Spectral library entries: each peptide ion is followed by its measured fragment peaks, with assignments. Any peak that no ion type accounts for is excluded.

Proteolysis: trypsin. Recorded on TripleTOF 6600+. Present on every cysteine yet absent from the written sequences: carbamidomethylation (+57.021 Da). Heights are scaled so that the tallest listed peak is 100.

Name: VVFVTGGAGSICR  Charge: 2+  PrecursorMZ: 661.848
m=171.149;h=20 a2
m=199.145;h=17 b2
m=247.147;h=10 internal-VF
m=346.215;h=32 b3
m=348.194;h=7 internal-FVT
m=417.290;h=5 a4
m=445.281;h=10 b4
m=447.263;h=12 internal-VFVT
m=528.314;h=7 b5-H2O
m=546.333;h=18 b5
m=562.775;h=7 y11(2+)
m=592.291;h=20 y5
m=720.341;h=17 y7
m=777.371;h=39 y8
m=860.415;h=5 y9-H2O
m=878.419;h=100 y9
m=977.491;h=22 y10
m=1124.548;h=37 y11
m=1322.704;h=2 parent
Probability: 99%

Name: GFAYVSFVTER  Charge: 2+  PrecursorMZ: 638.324
m=120.080;h=31 imm. F
m=136.075;h=69 imm. Y
m=205.097;h=38 b2
m=276.134;h=38 b3
m=439.201;h=31 b4
m=651.347;h=54 y5
m=738.371;h=92 y6
m=837.451;h=100 y7
m=1000.511;h=46 y8
Probability: 99%

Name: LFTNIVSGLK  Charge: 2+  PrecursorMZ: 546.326
m=120.080;h=11 imm. F
m=233.165;h=25 a2
m=261.158;h=40 b2
m=317.218;h=7 y3
m=503.312;h=12 y5
m=537.323;h=21 parent-H2O(2+)
m=589.326;h=7 b5
m=730.439;h=22 y7
m=831.493;h=100 y8
m=832.452;h=7 b8
Probability: 98%

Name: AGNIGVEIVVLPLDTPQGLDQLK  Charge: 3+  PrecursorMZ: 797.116
m=130.086;h=6 y1-NH3
m=147.112;h=11 y1
m=183.151;h=11 internal-LP-CO
m=199.142;h=6 internal-VV
m=211.144;h=11 internal-LP
m=243.104;h=17 b3
m=326.169;h=33 internal-PLD
m=328.199;h=20 a4
m=356.195;h=22 b4
m=427.216;h=33 internal-PLDT
m=441.270;h=11 internal-VEIV
m=449.746;h=22 y8(2+)
m=503.275;h=11 y4
m=662.859;h=28 y12(2+)
m=673.383;h=28 y6
m=719.401;h=17 y13(2+)
m=737.386;h=45 b8-NH3
m=754.407;h=28 b8
m=836.451;h=22 b9-NH3
m=853.476;h=39 b9
m=898.503;h=78 y8
m=935.523;h=39 b10-NH3
m=952.548;h=39 b10
m=999.555;h=56 y9
m=1065.631;h=39 b11
m=1114.582;h=61 y10
m=1227.656;h=17 y11
m=1307.664;h=11 y12-NH3
m=1324.711;h=100 y12
m=1491.853;h=5 b15
Probability: 99%